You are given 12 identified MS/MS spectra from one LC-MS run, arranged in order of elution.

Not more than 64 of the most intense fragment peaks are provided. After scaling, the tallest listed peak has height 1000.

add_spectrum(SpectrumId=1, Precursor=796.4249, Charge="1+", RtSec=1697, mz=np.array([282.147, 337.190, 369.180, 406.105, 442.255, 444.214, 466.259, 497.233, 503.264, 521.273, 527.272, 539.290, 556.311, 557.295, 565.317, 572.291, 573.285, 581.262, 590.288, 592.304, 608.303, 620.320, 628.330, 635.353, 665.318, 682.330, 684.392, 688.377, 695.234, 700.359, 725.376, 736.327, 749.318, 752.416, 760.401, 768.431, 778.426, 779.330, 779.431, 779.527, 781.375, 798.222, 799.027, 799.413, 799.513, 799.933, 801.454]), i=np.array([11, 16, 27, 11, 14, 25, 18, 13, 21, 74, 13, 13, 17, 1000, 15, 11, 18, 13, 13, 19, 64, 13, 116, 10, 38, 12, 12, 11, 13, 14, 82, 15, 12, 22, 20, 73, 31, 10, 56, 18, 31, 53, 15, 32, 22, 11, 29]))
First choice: APAPPSSGL
Match probability: 0.99
Other contenders: -
Formula: C35H57N9O12
Calculated monoisotopic mass: 795.4127 Da
Error: +6.2 ppm
Share of listed intensity explained: 69%
Peak labels:
282.147 → int PPS
337.190 → b4
369.180 → int PPSS
503.264 → b6-H2O
521.273 → b6
539.290 → y6-H2O
557.295 → y6
590.288 → b7-H2O
608.303 → b7
628.330 → y7
665.318 → b8
725.376 → y8
778.426 → precursor-H2O

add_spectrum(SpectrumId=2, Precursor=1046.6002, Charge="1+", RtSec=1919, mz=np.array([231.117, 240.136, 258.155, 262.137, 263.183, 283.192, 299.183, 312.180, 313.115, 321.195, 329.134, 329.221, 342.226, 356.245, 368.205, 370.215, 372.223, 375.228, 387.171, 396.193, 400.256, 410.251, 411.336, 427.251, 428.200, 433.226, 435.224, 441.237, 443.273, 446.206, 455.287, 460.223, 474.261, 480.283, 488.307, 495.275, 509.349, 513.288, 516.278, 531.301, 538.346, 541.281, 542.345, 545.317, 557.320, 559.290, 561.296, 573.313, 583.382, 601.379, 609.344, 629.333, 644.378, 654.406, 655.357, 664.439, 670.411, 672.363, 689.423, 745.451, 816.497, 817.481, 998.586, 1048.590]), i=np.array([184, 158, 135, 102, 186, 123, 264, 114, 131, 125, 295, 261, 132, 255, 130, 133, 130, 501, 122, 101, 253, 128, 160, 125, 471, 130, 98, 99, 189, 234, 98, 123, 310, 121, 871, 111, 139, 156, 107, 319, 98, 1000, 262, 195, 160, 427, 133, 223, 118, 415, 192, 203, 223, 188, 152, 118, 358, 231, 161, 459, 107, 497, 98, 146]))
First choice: VMAGSLLLDK
Match probability: 0.99
Other contenders: -
Formula: C46H83N11O14S
Calculated monoisotopic mass: 1045.5842 Da
Error: +8.4 ppm
Share of listed intensity explained: 44%
Peak labels:
231.117 → b2
262.137 → y2
375.228 → y3
428.200 → b5-H2O
446.206 → b5
455.287 → int LLLD
488.307 → y4
531.301 → a6
541.281 → b6-H2O
559.290 → b6
583.382 → y5-H2O
601.379 → y5
644.378 → a7
670.411 → y6-H2O
672.363 → b7
745.451 → y7
816.497 → y8

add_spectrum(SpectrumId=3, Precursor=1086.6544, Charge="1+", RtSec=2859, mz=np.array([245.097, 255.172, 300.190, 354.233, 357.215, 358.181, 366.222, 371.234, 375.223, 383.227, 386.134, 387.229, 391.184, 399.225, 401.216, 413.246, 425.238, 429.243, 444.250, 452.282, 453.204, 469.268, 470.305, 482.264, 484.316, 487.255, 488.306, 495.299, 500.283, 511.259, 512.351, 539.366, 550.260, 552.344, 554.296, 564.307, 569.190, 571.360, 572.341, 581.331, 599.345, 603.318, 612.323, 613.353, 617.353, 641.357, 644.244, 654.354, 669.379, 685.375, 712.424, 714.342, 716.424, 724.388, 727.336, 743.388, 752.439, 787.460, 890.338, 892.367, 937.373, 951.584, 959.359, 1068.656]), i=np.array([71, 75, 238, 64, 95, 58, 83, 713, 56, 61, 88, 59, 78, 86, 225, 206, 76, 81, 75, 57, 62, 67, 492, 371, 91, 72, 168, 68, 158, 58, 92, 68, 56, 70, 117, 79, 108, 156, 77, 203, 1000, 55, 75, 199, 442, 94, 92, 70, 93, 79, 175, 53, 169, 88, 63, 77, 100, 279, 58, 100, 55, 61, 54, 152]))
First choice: SLVAVELEKV
Match probability: 0.99
Other contenders: -
Formula: C49H87N11O16
Calculated monoisotopic mass: 1085.6332 Da
Error: +12.8 ppm
Share of listed intensity explained: 52%
Peak labels:
300.190 → b3
357.215 → y3-H2O
371.234 → b4
375.223 → y3
399.225 → int VAVE
413.246 → int AVEL
452.282 → b5-H2O
470.305 → b5
488.306 → y4
581.331 → b6-H2O
599.345 → b6
617.353 → y5
712.424 → b7
716.424 → y6
787.460 → y7
951.584 → b9-H2O
1068.656 → precursor-H2O

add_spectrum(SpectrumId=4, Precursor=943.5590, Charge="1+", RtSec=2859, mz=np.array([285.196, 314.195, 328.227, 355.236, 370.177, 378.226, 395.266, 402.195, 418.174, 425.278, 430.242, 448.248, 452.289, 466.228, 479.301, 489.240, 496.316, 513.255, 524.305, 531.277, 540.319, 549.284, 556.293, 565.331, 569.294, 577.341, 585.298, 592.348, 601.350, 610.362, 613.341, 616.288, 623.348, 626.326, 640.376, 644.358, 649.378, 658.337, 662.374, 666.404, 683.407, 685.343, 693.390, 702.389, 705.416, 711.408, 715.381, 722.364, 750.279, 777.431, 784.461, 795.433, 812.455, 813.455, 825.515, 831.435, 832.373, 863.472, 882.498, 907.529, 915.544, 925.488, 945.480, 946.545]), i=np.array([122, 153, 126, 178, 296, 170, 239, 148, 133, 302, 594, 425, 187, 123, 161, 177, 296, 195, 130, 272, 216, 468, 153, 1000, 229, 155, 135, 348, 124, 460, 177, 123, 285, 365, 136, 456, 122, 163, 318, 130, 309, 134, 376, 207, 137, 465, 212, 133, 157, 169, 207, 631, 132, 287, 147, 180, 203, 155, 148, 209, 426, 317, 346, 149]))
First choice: APILTNTTL
Match probability: 0.99
Other contenders: -
Formula: C42H74N10O14
Calculated monoisotopic mass: 942.5386 Da
Error: +13.9 ppm
Share of listed intensity explained: 38%
Peak labels:
328.227 → int ILT
395.266 → b4
425.278 → int PILT
448.248 → y4
496.316 → b5
531.277 → y5-H2O
549.284 → y5
592.348 → b6-H2O
610.362 → b6
640.376 → int PILTNT
644.358 → y6-H2O
662.374 → y6
683.407 → a7
693.390 → b7-H2O
711.408 → b7
784.461 → a8
795.433 → b8-NH3
812.455 → b8

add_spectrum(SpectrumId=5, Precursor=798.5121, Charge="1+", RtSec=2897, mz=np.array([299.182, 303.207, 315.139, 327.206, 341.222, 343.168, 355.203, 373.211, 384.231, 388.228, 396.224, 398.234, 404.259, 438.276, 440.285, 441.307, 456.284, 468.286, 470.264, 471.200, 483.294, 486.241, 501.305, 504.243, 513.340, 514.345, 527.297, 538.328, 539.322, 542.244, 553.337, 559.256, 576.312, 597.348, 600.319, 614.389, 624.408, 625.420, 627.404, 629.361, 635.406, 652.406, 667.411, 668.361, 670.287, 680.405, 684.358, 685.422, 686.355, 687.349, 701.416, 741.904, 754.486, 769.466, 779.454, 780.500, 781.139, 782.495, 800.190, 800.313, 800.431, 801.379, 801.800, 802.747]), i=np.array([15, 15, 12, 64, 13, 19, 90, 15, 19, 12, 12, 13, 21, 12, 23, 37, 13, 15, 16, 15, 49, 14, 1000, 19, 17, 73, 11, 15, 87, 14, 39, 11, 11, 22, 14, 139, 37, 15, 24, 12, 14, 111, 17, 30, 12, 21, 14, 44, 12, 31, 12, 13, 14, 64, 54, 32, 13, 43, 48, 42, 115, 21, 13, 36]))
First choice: IAIPTGVK
Match probability: 0.99
Other contenders: -
Formula: C37H67N9O10
Calculated monoisotopic mass: 797.5011 Da
Error: +4.7 ppm
Share of listed intensity explained: 55%
Peak labels:
303.207 → y3
355.203 → int PTGV
483.294 → y5-H2O
501.305 → y5
553.337 → b6
614.389 → y6
624.408 → a7
625.420 → a7 M+1
652.406 → b7
667.411 → y7-H2O
685.422 → y7
780.500 → precursor-H2O

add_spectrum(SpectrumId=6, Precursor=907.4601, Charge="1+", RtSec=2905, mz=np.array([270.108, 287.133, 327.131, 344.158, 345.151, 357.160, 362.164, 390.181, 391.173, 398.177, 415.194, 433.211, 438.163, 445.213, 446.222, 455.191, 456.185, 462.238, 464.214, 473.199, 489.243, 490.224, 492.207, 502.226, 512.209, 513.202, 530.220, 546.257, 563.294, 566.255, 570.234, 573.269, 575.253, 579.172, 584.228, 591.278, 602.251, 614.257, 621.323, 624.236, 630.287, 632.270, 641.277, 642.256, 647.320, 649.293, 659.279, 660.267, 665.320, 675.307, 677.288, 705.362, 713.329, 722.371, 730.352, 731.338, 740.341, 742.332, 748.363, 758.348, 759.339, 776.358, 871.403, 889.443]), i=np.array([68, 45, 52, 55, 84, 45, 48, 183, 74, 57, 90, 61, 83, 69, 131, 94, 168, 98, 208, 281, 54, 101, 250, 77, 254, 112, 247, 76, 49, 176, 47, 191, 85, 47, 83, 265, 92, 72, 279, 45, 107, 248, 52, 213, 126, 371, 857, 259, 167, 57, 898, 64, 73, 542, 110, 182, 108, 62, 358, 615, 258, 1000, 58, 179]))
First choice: GQTGEGFVI
Match probability: 0.98
Other contenders: -
Formula: C40H62N10O14
Calculated monoisotopic mass: 906.4447 Da
Error: +9.0 ppm
Share of listed intensity explained: 59%
Peak labels:
287.133 → b3
327.131 → b4-NH3
344.158 → b4
433.211 → int EGFV
455.191 → b5-H2O
473.199 → b5
502.226 → a6
512.209 → b6-H2O
530.220 → b6
621.323 → y6
649.293 → a7
659.279 → b7-H2O
660.267 → b7-NH3
677.288 → b7
722.371 → y7
748.363 → a8
758.348 → b8-H2O
759.339 → b8-H2O M+1
776.358 → b8
889.443 → precursor-H2O

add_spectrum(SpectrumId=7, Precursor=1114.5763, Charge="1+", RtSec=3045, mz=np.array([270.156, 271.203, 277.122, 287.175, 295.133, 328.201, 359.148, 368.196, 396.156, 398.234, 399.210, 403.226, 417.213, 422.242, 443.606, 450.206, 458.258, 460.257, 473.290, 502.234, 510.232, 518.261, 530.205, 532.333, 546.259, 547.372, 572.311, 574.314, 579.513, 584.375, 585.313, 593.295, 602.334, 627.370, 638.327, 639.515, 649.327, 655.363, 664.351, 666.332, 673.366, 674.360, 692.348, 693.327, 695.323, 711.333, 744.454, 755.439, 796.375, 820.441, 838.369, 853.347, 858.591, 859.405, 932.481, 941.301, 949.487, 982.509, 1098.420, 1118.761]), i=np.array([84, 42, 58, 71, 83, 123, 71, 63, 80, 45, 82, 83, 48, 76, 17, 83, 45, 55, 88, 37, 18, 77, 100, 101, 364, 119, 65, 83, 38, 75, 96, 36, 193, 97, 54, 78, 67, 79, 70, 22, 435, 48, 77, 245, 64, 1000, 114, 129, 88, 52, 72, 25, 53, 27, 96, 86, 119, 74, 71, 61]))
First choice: KQFPTAFEF
Match probability: 0.98
Other contenders: -
Formula: C55H75N11O14
Calculated monoisotopic mass: 1113.5495 Da
Error: +17.5 ppm
Share of listed intensity explained: 48%
Peak labels:
277.122 → y2-H2O
295.133 → y2
417.213 → int FPTA
546.259 → int PTAFE
585.313 → b5-NH3
602.334 → b5
655.363 → b6-H2O
673.366 → b6
674.360 → b6 M+1
693.327 → y6-H2O
711.333 → y6
820.441 → b7
932.481 → b8-NH3
949.487 → b8

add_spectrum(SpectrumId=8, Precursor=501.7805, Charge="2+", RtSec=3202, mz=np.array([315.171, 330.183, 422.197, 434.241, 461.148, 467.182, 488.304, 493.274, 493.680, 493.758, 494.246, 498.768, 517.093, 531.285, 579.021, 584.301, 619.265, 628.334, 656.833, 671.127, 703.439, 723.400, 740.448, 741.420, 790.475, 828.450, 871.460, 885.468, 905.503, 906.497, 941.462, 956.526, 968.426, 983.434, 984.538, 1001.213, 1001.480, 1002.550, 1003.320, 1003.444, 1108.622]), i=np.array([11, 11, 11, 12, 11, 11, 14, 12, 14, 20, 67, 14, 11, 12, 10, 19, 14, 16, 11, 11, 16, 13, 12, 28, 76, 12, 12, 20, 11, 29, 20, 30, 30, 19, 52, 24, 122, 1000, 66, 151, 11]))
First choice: PDSSKLLSGV
Match probability: 0.90
Other contenders: -
Formula: C43H75N11O16
Calculated monoisotopic mass: 1001.5393 Da
Error: +7.1 ppm
Share of listed intensity explained: 60%
Peak labels:
434.241 → b9-H2O(2+)
488.304 → y5
493.274 → precursor-NH3(2+)
628.334 → b6
703.439 → y7
723.400 → b7-H2O
741.420 → b7
790.475 → y8
828.450 → b8
885.468 → b9
905.503 → y9
1002.550 → precursor

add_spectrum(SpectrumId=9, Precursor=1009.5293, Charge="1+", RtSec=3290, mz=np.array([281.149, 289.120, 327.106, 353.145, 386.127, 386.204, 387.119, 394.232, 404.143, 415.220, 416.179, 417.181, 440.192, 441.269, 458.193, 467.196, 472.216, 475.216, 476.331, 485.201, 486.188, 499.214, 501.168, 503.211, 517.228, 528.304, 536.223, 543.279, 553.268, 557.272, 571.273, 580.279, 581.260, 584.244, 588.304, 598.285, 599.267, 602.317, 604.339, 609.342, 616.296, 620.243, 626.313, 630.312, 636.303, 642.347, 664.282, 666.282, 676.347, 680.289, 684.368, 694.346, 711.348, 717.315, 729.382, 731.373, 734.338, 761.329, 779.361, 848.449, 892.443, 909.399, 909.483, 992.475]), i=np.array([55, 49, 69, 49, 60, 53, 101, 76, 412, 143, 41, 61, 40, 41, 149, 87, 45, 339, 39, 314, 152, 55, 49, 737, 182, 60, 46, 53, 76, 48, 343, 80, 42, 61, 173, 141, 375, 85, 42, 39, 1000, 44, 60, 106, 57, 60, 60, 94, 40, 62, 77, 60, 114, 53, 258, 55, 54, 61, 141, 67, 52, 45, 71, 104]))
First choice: SNSDVIIYV
Match probability: 0.99
Other contenders: -
Formula: C45H72N10O16
Calculated monoisotopic mass: 1008.5128 Da
Error: +9.2 ppm
Share of listed intensity explained: 57%
Peak labels:
281.149 → y2
386.127 → b4-H2O
387.119 → b4-NH3
394.232 → y3
404.143 → b4
415.220 → int SDVI
416.179 → int NSDV
441.269 → int DVII
475.216 → a5
485.201 → b5-H2O
486.188 → b5-NH3
503.211 → b5
588.304 → a6
598.285 → b6-H2O
599.267 → b6-NH3
616.296 → b6
729.382 → b7
892.443 → b8

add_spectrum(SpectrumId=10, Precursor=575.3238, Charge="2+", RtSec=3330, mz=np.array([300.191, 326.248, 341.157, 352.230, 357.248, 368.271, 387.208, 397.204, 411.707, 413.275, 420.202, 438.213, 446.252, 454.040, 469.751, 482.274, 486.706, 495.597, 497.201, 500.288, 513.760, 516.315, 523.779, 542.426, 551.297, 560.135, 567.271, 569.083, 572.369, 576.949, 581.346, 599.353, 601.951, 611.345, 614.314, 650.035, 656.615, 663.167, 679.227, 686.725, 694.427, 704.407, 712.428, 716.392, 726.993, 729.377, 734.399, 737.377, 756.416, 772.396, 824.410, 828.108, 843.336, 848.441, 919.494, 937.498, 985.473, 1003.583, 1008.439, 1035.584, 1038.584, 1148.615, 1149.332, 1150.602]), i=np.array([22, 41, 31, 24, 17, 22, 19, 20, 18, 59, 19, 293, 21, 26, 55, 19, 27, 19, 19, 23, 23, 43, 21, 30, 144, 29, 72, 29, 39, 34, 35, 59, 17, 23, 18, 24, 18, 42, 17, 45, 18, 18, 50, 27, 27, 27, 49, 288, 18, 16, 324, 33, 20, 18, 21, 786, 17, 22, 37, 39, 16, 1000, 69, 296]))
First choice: LVLSWLPHGGA
Match probability: 0.99
Other contenders: -
Formula: C55H84N14O13
Calculated monoisotopic mass: 1148.6342 Da
Error: -1.0 ppm
Share of listed intensity explained: 47%
Peak labels:
300.191 → int VLS
326.248 → b3
341.157 → y4
387.208 → int LSW
413.275 → b4
438.213 → y5
500.288 → int LSWL
551.297 → y6
581.346 → b5-H2O
599.353 → b5
694.427 → b6-H2O
712.428 → b6
737.377 → y7
824.410 → y8
919.494 → y9-H2O
937.498 → y9
1003.583 → b9

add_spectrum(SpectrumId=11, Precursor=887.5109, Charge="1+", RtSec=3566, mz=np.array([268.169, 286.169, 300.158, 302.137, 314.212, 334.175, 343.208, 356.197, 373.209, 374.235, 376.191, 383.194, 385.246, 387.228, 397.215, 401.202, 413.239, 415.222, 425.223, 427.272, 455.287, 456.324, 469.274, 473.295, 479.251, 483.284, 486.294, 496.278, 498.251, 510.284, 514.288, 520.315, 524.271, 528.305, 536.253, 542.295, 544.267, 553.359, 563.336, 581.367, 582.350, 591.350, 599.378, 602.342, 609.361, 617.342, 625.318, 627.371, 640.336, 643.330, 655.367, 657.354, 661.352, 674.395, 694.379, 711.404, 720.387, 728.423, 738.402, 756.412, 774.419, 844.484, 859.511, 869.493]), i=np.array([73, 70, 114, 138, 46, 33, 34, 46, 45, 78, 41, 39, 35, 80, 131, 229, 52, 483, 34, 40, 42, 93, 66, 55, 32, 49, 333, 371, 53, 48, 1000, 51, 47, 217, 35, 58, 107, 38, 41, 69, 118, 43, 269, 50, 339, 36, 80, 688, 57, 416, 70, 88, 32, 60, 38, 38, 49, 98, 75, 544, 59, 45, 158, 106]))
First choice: LTAEVLEL
Match probability: 0.99
Other contenders: -
Formula: C40H70N8O14
Calculated monoisotopic mass: 886.5011 Da
Error: +2.8 ppm
Share of listed intensity explained: 67%
Peak labels:
286.169 → b3
300.158 → int AEV
302.137 → int TAE
374.235 → y3
387.228 → a4
397.215 → b4-H2O
401.202 → int TAEV
413.239 → int AEVL
415.222 → b4
455.287 → y4-H2O
473.295 → y4
486.294 → a5
496.278 → b5-H2O
514.288 → b5
599.378 → a6
602.342 → y5
609.361 → b6-H2O
627.371 → b6
655.367 → y6-H2O
728.423 → a7
738.402 → b7-H2O
756.412 → b7
774.419 → y7
869.493 → precursor-H2O

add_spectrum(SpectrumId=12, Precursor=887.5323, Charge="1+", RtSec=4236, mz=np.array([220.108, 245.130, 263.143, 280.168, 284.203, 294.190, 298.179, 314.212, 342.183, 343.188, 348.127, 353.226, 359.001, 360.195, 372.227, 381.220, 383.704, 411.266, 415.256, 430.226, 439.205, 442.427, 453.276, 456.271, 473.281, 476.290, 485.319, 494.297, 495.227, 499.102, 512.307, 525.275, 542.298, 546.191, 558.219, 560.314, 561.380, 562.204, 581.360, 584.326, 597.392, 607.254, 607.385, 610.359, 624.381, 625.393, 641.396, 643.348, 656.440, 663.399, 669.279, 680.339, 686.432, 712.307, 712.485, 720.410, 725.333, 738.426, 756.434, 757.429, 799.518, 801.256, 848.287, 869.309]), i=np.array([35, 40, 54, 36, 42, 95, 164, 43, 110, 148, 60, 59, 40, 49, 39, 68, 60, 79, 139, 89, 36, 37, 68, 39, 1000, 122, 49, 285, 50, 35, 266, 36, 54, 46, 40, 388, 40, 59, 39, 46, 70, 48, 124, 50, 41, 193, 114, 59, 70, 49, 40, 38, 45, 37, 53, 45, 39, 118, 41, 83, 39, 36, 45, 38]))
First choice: TLISPLML
Match probability: 0.95
Other contenders: -
Formula: C41H74N8O11S
Calculated monoisotopic mass: 886.5198 Da
Error: +5.9 ppm
Share of listed intensity explained: 56%
Peak labels:
245.130 → y2-H2O
263.143 → y2
280.168 → int ISP-H2O
298.179 → int ISP
314.212 → int LIS
342.183 → int PLM
411.266 → int LISP
415.256 → b4
473.281 → y4
494.297 → b5-H2O
512.307 → b5
542.298 → y5-H2O
560.314 → y5
597.392 → a6
607.385 → b6-H2O
625.393 → b6
738.426 → b7-H2O
756.434 → b7

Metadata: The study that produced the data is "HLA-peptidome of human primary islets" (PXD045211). The sample was taken from Homo sapiens. The sample: material: pancreatic islets; clinical group: non-diabetic donor; treatment: none (untreated); extract: HLA class I-bound peptides (W6/32 immunoprecipitation). Data were acquired on peptides that had not been treated with a protease. Which instrument? timsTOF SCP.